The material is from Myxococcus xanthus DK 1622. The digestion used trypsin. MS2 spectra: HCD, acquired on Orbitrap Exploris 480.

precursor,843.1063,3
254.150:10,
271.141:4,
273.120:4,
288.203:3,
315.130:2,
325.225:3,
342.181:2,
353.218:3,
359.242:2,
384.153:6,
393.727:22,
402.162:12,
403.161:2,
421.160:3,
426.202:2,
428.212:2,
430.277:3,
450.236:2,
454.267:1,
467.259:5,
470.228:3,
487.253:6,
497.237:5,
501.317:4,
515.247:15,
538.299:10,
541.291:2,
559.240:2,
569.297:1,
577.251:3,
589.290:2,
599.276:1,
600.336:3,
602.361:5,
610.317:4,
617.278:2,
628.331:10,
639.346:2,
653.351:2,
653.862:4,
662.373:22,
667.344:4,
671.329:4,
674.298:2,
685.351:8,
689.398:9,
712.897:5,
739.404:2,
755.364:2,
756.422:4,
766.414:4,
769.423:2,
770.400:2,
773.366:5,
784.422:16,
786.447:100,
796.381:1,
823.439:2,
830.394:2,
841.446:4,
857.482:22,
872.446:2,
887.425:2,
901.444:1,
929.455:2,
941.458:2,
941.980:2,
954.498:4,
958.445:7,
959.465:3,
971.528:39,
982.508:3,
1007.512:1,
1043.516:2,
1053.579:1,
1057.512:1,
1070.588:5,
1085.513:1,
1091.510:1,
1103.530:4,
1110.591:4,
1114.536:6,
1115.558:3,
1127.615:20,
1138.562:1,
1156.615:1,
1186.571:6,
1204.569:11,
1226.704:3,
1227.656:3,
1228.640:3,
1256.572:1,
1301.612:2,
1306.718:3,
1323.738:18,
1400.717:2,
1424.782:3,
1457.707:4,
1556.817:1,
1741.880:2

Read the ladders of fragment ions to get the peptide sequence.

The precursor at m/z 843.1063, charge 3+, has a neutral mass of 2526.297 Da.

y ladder, starting at 19.018 for water plus a proton, read from the C-terminus:
y2 288.203: +269.185 = a gap that fits L/I + R (order open)
y3 359.242: +71.039 = A
y4 430.277: +71.035 = A
y5 501.317: +71.040 = A
y6 602.361: +101.044 = T
y7 689.398: +87.037 = S
y8 786.447: +97.049 = P
y9 857.482: +71.035 = A
y10 971.528: +114.046 = N
y11 1070.588: +99.060 = V
y12 1127.615: +57.027 = G
y14 1323.738: +196.123 = a gap that fits P + V (order open)
y15 1424.782: +101.044 = T
From: last y ion; to: whole peptide (MH+); difference: 1102.52 = a gap that this step does not resolve

b ions: N-terminus first, starting mass one proton (1.007):
b ion 273.120: +272.113 = a gap that this step does not resolve
b ion 402.162: +129.042 = E
b ion 515.247: +113.085 = L/I
b ion 628.331: +113.084 = L/I
b ion 685.351: +57.020 = G
b ion 784.422: +99.071 = V
b ion 841.446: +57.024 = G
b ion 1103.530: +262.084 = a gap that fits D + F, or M + M (order open)
b ion 1204.569: +101.039 = T
b ion 1301.612: +97.043 = P
b ion 1457.707: +156.095 = a gap that fits R, or G + V (order open)

Joining the ladders at b 1301.612 and y 1127.615: 99.08 = V

Result: {272.113}ELLGVG{262.084}TPVGVNAPSTAAA{269.185}, incomplete where a mass is shown. L is written for L/I.

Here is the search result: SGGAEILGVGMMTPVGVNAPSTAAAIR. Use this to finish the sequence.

272.113 Da is SGGA, whose residues add up to 272.112.
262.084 Da is MM, whose residues add up to 262.081.
269.185 Da is IR, whose residues add up to 269.185.
The peptide's calculated mass is 2526.293 Da.

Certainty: 99%
Fragment assignments:
int(PVG) 254.150
int(GVN) 271.141
b4+ 273.120
y2+ 288.203
int(GGAE) 315.130
int(PVGV) 353.218
y3+ 359.242
b5-H2O+ 384.153
y8++ 393.727
b5+ 402.162
int(GMMT) 421.160
int(PSTAA) 428.212
y4+ 430.277
int(PVGVN) 467.259
a6+ 487.253
b6-H2O+ 497.237
y5+ 501.317
b6+ 515.247
int(PVGVNA) 538.299
a7+ 600.336
y6+ 602.361
b7-H2O+ 610.317
b7+ 628.331
y14-NH3++ 653.862
y14++ 662.373
b8-H2O+ 667.344
b8+ 685.351
y7+ 689.398
y15++ 712.897
a9+ 756.422
b9-H2O+ 766.414
y8-NH3+ 769.423
b9+ 784.422
y8+ 786.447
b10-H2O+ 823.439
b10+ 841.446
y9+ 857.482
y18++ 872.446
y20-NH3++ 941.980
y10-NH3+ 954.498
y10+ 971.528
y11-NH3+ 1053.579
y11+ 1070.588
b12-H2O+ 1085.513
b12+ 1103.530
y12-NH3+ 1110.591
y12+ 1127.615
b13-H2O+ 1186.571
b13+ 1204.569
b14+ 1301.612
y14-NH3+ 1306.718
y14+ 1323.738
y15+ 1424.782
b16+ 1457.707
b19+ 1741.880